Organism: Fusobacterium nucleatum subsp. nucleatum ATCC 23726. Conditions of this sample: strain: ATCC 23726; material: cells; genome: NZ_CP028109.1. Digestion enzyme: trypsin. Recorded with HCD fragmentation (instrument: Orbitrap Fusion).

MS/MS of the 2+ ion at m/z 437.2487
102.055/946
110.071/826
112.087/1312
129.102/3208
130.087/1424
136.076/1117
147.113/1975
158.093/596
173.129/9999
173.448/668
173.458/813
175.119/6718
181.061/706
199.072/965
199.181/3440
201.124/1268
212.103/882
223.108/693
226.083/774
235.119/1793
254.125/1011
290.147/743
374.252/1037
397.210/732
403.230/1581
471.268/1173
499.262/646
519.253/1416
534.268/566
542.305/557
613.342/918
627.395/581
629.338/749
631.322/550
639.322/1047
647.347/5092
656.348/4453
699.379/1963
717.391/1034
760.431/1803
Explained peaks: 175.12 -> y1, 290.15 -> y2, 403.23 -> y3, 201.12 -> b2, 471.27 -> b4, 699.38 -> b6, 158.09 -> y1-NH3, 542.31 -> y4-NH3, 656.35 -> y5-NH3, 173.13 -> a2, 499.26 -> internal-NRID, 112.09 -> immonium R-NH3
Candidate: SLNRIDR, probability 0.95
Mods: none | Intensity explained: 46% | Cleavages seen: 4 of 6 | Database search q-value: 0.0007 | Taxon: Fusobacterium nucleatum | Stretches of unproven order: S1-L2, N3-R4